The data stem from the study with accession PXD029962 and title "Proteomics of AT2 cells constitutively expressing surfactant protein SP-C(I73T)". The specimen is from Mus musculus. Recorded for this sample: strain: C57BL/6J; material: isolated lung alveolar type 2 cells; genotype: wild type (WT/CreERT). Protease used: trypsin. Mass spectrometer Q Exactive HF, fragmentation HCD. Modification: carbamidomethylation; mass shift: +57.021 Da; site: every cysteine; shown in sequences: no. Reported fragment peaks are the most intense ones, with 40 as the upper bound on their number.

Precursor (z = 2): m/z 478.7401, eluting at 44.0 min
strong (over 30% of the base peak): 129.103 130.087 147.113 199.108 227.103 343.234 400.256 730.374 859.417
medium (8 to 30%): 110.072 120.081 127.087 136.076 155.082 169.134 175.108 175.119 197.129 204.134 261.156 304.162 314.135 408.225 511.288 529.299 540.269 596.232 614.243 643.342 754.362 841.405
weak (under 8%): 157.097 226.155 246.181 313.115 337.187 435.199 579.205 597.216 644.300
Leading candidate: PESNEGPVK 99%
Mods: none | Calculated mass: 955.4611 Da | Precursor mass error: +4.8 ppm | Matched intensity: 79% | Bonds covered: 8 of 8 | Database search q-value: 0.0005 | Protein: Protein disulfide-isomerase A3 (Pdia3, P27773) | Residues: 371-379 | Taxon: Mus musculus | Peptide ends: one end was not made by the enzyme | Residues the ladder does not order: none
Identified fragments: 127.087 int GP-CO; 129.103 y1-H2O; 130.087 y1-NH3; 147.113 y1; 155.082 int GP; 169.134 int PV-CO; 197.129 int PV; 199.108 a2; 227.103 b2; 246.181 y2; 314.135 b3; 343.234 y3; 400.256 y4; 511.288 y5-H2O; 529.299 y5; 596.232 b6-H2O; 597.216 b6-NH3; 614.243 b6; 643.342 y6; 730.374 y7; 841.405 y8-H2O; 859.417 y8